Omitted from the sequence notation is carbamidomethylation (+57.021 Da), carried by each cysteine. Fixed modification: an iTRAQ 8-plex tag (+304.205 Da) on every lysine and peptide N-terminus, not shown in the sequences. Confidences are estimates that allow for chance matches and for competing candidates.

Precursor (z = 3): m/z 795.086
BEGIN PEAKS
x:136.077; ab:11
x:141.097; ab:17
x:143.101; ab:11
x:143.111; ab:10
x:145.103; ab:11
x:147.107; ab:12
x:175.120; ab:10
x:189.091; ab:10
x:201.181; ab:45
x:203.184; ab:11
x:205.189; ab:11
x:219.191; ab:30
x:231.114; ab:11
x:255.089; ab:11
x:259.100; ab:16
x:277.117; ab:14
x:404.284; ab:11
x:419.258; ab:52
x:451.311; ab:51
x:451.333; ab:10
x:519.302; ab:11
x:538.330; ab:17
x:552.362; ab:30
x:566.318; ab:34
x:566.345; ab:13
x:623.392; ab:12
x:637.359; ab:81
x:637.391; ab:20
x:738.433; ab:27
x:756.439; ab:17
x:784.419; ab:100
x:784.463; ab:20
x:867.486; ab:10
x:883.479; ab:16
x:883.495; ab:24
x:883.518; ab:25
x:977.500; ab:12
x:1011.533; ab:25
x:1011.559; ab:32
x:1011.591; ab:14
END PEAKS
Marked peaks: y1 +K 451.311, y2 +T 552.362, y3 +A 623.392, y4 +D 738.433, y5 +E 867.486, b1 +N 419.258, b2 +F 566.318, b3 +A 637.359, b4 +F 784.419, b5 +V 883.495, b6 +Q 1011.559, a2 538.330, internal FE 277.117
Candidates:
  NFAFVQFETQEDATK (prob. 0.99)
Modifications: only the fixed ones
Elemental formula: C94[13C]14H163N25[15N]2O33
Monoisotopic mass: 2382.2317 Da
Explained intensity: 53%
Cleavages seen: 11 of 14
Measured neutral mass: 2382.236 Da

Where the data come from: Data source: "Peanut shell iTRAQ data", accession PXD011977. The sample derives from Arachis hypogaea. The proteins had been digested by trypsin. The peptides were measured on TripleTOF 5600.